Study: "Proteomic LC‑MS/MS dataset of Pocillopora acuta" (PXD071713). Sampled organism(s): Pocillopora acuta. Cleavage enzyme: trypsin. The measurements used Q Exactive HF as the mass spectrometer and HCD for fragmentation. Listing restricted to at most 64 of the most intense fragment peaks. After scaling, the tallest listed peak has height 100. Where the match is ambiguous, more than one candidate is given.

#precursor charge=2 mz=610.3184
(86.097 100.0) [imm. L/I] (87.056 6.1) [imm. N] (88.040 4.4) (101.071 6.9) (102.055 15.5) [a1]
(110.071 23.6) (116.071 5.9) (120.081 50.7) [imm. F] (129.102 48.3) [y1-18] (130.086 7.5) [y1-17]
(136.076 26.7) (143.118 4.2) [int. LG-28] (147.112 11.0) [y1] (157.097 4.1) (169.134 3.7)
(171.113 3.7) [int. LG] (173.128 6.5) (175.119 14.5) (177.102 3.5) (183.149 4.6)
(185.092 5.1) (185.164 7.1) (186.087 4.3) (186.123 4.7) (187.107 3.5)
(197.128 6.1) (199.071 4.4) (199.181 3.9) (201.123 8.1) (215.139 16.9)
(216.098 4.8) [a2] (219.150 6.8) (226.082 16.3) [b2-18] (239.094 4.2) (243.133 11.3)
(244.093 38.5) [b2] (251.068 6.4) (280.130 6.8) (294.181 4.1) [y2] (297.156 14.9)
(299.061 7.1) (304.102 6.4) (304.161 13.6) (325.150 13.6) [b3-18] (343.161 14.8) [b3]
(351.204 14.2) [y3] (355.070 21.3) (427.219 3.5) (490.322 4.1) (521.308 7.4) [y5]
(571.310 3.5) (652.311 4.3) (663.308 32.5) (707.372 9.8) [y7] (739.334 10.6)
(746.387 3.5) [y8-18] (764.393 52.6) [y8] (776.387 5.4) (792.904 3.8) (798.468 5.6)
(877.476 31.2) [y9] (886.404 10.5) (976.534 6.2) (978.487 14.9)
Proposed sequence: ENVLGGEGIGFK
How sure: firm
Mods: none
Monoisotopic mass: 1218.6245 Da
Error: -1.8 ppm